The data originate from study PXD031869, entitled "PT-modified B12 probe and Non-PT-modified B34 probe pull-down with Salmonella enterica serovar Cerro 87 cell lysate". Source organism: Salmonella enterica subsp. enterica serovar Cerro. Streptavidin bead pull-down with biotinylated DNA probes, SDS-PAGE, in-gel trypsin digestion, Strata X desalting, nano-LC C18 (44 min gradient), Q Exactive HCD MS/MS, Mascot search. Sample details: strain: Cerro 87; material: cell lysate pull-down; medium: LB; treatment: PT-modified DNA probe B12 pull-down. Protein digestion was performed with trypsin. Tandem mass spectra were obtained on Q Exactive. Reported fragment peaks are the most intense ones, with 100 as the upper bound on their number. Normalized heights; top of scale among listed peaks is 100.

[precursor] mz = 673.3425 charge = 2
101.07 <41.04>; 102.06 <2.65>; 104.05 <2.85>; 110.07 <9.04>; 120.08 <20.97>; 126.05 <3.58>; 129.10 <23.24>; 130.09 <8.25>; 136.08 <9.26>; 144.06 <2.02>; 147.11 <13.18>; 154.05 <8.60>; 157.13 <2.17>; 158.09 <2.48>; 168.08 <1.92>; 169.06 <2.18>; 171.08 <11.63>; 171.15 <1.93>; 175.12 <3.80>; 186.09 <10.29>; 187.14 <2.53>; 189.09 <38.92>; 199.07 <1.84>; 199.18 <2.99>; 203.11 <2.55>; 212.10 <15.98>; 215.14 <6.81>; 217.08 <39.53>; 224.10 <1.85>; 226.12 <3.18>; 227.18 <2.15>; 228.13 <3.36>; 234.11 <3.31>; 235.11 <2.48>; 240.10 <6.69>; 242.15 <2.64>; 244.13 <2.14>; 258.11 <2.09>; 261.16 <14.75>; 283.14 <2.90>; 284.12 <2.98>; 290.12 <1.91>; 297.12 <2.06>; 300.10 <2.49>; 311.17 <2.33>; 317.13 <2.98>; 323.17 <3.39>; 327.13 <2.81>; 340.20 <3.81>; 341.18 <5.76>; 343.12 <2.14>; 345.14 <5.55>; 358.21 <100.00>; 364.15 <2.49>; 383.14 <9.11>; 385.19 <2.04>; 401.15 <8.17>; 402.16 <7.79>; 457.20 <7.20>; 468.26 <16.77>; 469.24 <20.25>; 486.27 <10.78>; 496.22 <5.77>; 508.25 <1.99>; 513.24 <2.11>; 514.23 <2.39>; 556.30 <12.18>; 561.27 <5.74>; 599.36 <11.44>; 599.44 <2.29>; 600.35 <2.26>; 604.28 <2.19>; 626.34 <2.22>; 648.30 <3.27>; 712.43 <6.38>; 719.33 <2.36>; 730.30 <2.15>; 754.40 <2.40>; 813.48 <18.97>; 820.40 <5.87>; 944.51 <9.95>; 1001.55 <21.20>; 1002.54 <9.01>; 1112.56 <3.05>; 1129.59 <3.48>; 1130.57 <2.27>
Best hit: SEQGMTLLQPNK (confident)
Molecular formula: C56H96N16O20S | Calculated mass: 1344.6708 Da | Precursor mass error: -0.2 ppm | Intensity explained: 73% | Bond coverage: 10 of 11 | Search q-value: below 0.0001 | Measured neutral mass: 1344.670 Da | Residues the ladder does not order: S1-E2
Peak assignments: Imm-Q 101.07 | Imm-E 102.06 | Imm-M 104.05 | y1-H2O 129.10 | y1-NH3 130.09 | y1 147.11 | internal QG-CO 158.09 | internal QG 186.09 | internal TL-CO 187.14 | a2 189.09 | b2-H2O 199.07 | internal LL-CO 199.18 | internal PN 212.10 | internal TL 215.14 | b2 217.08 | internal QP 226.12 | internal LL 227.18 | internal EQ-H2O 240.10 | internal LQ 242.15 | y2-NH3 244.13 | internal EQ 258.11 | y2 261.16 | internal GMT 290.12 | internal QGM 317.13 | b3-H2O 327.13 | y3-H2O 340.20 | y3-NH3 341.18 | b3 345.14 | y3 358.21 | b4 402.16 | y4-H2O 468.26 | y4-NH3 469.24 | y4 486.27 | y10-H2O^2 556.30 | y5 599.36 | y6 712.43 | b7-NH3 730.30 | y7 813.48 | y8 944.51 | y9 1001.55 | y10-NH3 1112.56 | y10 1129.59